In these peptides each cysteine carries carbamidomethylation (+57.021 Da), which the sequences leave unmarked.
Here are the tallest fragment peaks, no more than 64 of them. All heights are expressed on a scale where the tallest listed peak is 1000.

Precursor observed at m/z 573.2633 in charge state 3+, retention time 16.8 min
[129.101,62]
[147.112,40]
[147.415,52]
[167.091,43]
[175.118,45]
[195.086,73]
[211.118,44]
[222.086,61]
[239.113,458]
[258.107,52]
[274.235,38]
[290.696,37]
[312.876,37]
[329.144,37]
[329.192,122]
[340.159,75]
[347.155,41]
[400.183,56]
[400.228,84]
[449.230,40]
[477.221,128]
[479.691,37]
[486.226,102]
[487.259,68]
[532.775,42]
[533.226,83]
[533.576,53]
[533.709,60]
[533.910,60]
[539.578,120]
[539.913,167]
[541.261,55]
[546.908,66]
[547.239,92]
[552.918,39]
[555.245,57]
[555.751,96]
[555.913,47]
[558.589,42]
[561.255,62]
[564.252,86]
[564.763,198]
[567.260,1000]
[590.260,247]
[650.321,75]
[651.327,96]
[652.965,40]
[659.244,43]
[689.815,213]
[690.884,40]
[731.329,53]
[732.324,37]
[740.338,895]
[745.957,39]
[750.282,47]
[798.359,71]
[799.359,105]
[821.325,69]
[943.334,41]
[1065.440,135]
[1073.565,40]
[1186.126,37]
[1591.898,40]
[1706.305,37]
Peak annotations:
- y1+ +K, 147.112
- y5+, 590.260
- y6+ +C, 750.282
- y7+ +A, 821.325
- y9+ +PF, 1065.440
- y9++, 533.226
- y12++ +GQK, 689.815
- y13++ +T, 740.338
- y14+++ +H, 539.578
- b2+ +TH, 239.113
- b3+ +T, 340.159
- b8++, 449.230
- b10++ +AC, 564.763
- y1-H2O+, 129.101
- y13-H2O++, 731.329
- b10-H2O++, 555.751
- a2+, 211.118
- precursor-H2O+++, 567.260
- y14+++ M+1, 539.913
Match: THTGQKPFACPECGK
Posterior probability: 0.99
Mods: only the fixed ones
Chemical formula: C72H112N22O23S2
Observed mass: 1716.768 Da

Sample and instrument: Experimental condition: run type: standard. Fragmentation used: HCD. Material: synthetic peptides.